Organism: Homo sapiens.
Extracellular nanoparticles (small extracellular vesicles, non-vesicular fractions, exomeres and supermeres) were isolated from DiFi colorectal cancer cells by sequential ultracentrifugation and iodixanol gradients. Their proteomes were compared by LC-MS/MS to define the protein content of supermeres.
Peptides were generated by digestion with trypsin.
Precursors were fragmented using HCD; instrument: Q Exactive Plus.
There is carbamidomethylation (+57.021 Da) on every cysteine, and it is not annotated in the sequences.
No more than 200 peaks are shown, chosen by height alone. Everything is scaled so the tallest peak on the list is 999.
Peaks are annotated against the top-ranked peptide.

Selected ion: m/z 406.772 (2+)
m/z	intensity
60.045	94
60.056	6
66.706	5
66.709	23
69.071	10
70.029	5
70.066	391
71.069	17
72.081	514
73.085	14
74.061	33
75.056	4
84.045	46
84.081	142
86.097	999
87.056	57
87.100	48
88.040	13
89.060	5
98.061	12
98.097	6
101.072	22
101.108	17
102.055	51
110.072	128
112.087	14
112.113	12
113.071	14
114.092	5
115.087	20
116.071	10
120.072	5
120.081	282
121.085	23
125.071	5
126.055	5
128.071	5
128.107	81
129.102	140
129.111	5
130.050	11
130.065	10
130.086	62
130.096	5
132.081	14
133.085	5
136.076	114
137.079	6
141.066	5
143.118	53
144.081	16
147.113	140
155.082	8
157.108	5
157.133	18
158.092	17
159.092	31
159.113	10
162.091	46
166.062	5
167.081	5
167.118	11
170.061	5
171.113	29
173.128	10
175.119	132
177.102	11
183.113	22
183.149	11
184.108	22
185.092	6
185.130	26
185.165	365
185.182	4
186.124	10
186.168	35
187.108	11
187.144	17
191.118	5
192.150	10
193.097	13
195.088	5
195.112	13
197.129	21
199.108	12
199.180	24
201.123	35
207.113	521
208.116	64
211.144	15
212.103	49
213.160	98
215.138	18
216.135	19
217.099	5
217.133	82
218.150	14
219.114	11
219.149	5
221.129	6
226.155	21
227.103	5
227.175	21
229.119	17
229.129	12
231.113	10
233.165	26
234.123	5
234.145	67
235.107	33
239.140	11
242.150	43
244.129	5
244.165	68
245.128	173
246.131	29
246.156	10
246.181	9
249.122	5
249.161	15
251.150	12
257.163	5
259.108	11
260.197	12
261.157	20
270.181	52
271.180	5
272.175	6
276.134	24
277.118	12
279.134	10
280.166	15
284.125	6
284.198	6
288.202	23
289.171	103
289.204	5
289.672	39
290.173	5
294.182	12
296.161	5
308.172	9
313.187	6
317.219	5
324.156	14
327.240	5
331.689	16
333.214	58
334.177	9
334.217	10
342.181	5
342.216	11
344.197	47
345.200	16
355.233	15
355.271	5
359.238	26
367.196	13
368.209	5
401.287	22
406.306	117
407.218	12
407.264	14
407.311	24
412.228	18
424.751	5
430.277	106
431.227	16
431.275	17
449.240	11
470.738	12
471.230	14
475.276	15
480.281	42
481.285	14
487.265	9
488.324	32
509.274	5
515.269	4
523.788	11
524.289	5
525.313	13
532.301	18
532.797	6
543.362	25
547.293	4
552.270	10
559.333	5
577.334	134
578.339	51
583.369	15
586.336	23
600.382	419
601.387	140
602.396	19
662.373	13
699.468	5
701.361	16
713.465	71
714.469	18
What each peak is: imm V 72.081, imm V 13C 73.085, imm L/I 86.097, imm L/I 13C 87.100, imm R-NH3 112.087, y_1-H2O 157.108, y_1-NH3 158.092, y_1 175.119, a_2 185.165, a_2 13C 186.168, b_2 213.160, y_2-NH3 229.129, GIA internal 242.150, y_2 246.156, b_3 270.181, LGI internal 284.198, y_3-NH3 342.216, LGIA internal 355.233, y_3 359.238, y_4 430.277, y_5 543.362, y_6 600.382, y_6 13C 601.387, y_6 13C2 602.396, y_7 713.465, y_7 13C 714.469
Proposed sequence: VLGIAIAR [0.99]
Modifications: none
Calculated mass: 811.5280 Da
Backbone bonds with an ion: 7 of 7
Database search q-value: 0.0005
Species: Homo sapiens